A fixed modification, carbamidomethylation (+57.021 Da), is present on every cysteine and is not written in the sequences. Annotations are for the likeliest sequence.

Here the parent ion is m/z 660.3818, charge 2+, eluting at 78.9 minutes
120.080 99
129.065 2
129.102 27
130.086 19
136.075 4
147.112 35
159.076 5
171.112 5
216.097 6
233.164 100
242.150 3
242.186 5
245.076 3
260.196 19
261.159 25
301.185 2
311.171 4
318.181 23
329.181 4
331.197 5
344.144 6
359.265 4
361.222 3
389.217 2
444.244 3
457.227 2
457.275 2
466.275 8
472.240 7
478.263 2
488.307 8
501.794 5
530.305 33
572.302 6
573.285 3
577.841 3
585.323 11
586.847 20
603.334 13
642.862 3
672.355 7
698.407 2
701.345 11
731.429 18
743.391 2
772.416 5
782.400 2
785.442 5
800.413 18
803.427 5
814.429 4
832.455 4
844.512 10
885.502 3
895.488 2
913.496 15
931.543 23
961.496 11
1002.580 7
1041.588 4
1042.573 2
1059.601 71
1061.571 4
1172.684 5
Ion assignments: 233.164 [a2] | 120.080 [imm. F] | 1059.601 [y10] | 147.112 [y1] | 530.305 [y10^2+] | 129.102 [y1-H2O] | 261.159 [b2] | 318.181 [b3] | 931.543 [y8] | 586.847 [y11^2+] | 130.086 [y1-NH3] | 260.196 [y2] | 731.429 [y6] | 603.334 [y5] | 961.496 [b9] | 585.323 [y5-H2O] | 844.512 [y7] | 488.307 [y4] | 466.275 [y8^2+] | 1002.580 [y9] | 472.240 [internal-KDEV] | 344.144 [internal-DEV] | 216.097 [internal-GAS] | 159.076 [internal-AS] | 1172.684 [y11] | 501.794 [y9^2+] | 171.112 [internal-LG] | 242.186 [y2-H2O] | 832.455 [b8] | 1041.588 [y10-H2O] | 329.181 [internal-LGAS] | 359.265 [y3] | 361.222 [a4] | 242.150 [internal-LGA] | 444.244 [internal-SLKD] | 245.076 [internal-DE] | 577.841 [y11-H2O^2+] | 389.217 [b4] | 457.275 [y8-H2O^2+] | 457.227 [internal-DEVL] | 129.065 [internal-GA]
Proposed peptide: FLGASLKDEVLK (prob. 0.99)
Formula: C61H102N14O18; Calculated mass: 1318.7497 Da; Share of listed intensity explained: 85%; Bond coverage: 11 of 11; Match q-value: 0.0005; Specificity: one end was not made by the enzyme; Order taken from the database: none

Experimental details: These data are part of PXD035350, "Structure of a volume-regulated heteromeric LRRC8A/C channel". Species in the dataset: Homo sapiens and Mus musculus. Affinity-purified LRRC8A/C volume-regulated anion channel complexes from HEK293 cells (endogenous or overexpressed) were analysed by targeted mass spectrometry. Heavy-labelled reference peptides were used to determine the absolute ratio of LRRC8A to LRRC8C subunits. The protease used was trypsin. Spectra were acquired on Orbitrap Exploris 480.